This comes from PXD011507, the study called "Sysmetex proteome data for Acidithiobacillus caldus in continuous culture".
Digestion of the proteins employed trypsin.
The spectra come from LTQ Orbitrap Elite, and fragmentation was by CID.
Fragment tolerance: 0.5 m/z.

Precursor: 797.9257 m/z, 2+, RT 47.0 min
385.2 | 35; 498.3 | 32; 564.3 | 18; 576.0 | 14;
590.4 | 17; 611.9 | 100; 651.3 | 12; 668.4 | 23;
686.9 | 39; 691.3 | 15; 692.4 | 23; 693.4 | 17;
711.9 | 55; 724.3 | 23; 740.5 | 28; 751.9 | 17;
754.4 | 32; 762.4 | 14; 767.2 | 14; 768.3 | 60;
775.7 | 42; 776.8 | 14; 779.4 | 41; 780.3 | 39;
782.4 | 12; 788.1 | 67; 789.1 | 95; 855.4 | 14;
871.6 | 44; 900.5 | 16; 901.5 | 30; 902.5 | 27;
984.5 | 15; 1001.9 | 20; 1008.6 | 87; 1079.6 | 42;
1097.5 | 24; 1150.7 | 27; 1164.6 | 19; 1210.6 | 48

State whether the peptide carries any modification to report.
No modification to report.

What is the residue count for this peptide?
It contains 15 residues.

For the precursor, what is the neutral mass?
Computed: 1593.837 Da. Method: (m/z − 1.00728) × 2.

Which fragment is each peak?
385.2  y3
498.3  y4
740.5  y6
871.6  y7
1008.6  y8
1079.6  y9
1150.7  y10
576.0  y10 2+
668.4  y12 2+
711.9  y13 2+
762.4  y14 2+
724.3  b8
855.4  b9
984.5  b10
1097.5  b11
1210.6  b12
789.1  precursor-H2O 2+

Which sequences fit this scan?
ATSGQAAHMELLPIR
How sure: 99%
Close rivals: none in contention

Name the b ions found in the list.
b8, b9, b10, b11 and b12.

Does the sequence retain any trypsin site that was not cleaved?
Zero.

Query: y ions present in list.
y3, y4, y6, y7, y8, y9, y10, y12, y13 and y14.